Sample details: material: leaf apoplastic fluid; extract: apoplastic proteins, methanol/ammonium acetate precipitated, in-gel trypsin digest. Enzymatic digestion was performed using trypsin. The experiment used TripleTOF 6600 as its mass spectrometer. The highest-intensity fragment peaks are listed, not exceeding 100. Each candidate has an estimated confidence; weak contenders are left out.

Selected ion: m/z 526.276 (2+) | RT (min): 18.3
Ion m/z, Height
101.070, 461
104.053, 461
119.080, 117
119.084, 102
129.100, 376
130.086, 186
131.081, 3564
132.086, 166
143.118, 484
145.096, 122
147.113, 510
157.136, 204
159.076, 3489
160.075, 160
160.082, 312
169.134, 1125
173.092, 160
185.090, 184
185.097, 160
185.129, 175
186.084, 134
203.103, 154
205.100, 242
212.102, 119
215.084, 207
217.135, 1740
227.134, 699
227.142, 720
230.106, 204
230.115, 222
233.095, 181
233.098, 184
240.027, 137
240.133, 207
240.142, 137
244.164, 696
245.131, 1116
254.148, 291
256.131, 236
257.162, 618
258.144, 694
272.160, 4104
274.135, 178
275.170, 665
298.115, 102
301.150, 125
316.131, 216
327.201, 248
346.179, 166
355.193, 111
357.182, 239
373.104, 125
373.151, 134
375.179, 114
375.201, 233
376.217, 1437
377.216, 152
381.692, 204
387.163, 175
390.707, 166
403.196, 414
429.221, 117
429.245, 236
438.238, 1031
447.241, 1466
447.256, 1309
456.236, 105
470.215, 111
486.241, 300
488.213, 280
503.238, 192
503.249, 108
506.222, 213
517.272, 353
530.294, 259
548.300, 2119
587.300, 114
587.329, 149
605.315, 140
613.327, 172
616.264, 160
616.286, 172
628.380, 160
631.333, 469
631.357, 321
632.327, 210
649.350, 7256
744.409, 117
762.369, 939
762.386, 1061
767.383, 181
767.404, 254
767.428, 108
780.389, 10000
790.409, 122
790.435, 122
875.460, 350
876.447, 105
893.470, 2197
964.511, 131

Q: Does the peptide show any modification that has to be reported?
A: No, none to report.

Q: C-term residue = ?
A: Lysine (K).

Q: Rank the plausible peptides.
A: SAIMTTATQK
Match confidence: confident

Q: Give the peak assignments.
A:
  780.389 y7
  649.350 y6
  272.160 b3
  131.081 a2
  159.076 b2
  893.470 y8
  548.300 y5
  217.135 internal-IM-CO
  447.241 y8 2+
  376.217 y3
  447.256 y4
  245.131 internal-IM
  762.386 y7-H2O
  438.238 y8-H2O 2+
  244.164 a3
  258.144 y2-NH3
  275.170 y2
  257.162 y2-H2O
  147.113 y1
  631.333 y6-H2O
  101.070 imm. Q
  104.053 imm. M
  403.196 b4
  129.100 y1-H2O
  517.272 p-H2O 2+
  875.460 y8-H2O
  160.082 b2 isotope
  486.241 b5-H2O
  254.148 b3-H2O
  530.294 y5-H2O
  205.100 internal-MT-CO
  256.131 internal-TTA-H2O
  429.245 y4-H2O
  375.201 a4
  230.115 internal-TQ
  632.327 y6-NH3
  215.084 internal-MT-H2O
  157.136 internal-AI-CO
  381.692 y7-H2O 2+
  130.086 y1-NH3
  185.090 internal-TT-H2O
  233.095 internal-MT
  274.135 internal-TTA
  185.129 internal-AI
  132.086 a2 isotope
  346.179 internal-IMT
  173.092 internal-TA
  203.103 internal-TT
  377.216 y3 isotope
  964.511 y9
  301.150 internal-ATQ
  145.096 internal-TA-CO
  212.102 internal-TQ-H2O
  876.447 y8-NH3

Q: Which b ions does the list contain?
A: b2, b3 and b4.

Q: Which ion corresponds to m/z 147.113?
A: At m/z 147.113: y1, corresponding to the last residue (K), charge 1+.